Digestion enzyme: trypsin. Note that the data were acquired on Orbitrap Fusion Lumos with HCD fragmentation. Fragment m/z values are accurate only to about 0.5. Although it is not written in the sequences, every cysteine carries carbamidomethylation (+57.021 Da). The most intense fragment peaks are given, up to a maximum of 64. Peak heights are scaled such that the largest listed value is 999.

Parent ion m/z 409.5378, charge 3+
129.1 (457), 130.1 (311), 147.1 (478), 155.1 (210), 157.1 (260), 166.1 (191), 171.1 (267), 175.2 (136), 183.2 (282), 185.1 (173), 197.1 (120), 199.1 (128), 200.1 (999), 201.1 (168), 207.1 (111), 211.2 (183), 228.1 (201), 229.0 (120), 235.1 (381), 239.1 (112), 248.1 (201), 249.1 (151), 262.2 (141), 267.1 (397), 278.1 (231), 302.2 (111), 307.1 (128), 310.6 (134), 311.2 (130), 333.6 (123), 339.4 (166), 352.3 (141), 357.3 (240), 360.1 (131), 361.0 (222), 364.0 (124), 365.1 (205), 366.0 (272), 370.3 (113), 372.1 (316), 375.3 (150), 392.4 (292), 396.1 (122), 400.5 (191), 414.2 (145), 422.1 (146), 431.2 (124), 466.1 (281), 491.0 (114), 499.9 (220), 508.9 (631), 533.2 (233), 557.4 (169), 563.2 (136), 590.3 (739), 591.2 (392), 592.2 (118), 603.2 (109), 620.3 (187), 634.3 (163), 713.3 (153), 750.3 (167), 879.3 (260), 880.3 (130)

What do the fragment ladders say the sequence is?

A precursor at m/z 409.5378 with charge 3+ means a neutral mass of 1225.592 Da.

y ions: C-terminus first, starting mass water plus a proton (19.018):
y1 147.1: +128.1 = K/Q
y2 278.1: +131.0 = M
y3 365.1: +87.0 = S
y4 466.1: +101.0 = T
y5 603.2: +137.1 = H
y6 750.3: +147.1 = F
y7 879.3: +129.0 = E
From: last y ion; to: whole peptide (MH+); difference: 347.3 = an unassigned stretch

That gives {347.3}EFHTSM(K/Q); these steps do not settle the rest.

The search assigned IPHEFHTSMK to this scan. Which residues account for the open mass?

IPH weighs 347.196, for the gap of 347.3.
The peptide's calculated mass is 1225.591 Da.

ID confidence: 99%
Explained peaks: 129.1 is y1-18 | 147.1 is y1 | 183.2 is a2 or y3^2 | 211.2 is b2 | 239.1 is b4^2 | 278.1 is y2 | 302.2 is y5^2 | 365.1 is y3 | 372.1 is y9^3 or b6-18^2 | 466.1 is y4 | 508.9 is y8^2 | 557.4 is y9^2 | 603.2 is y5 | 750.3 is y6 | 879.3 is y7 | 880.3 is y7 iso1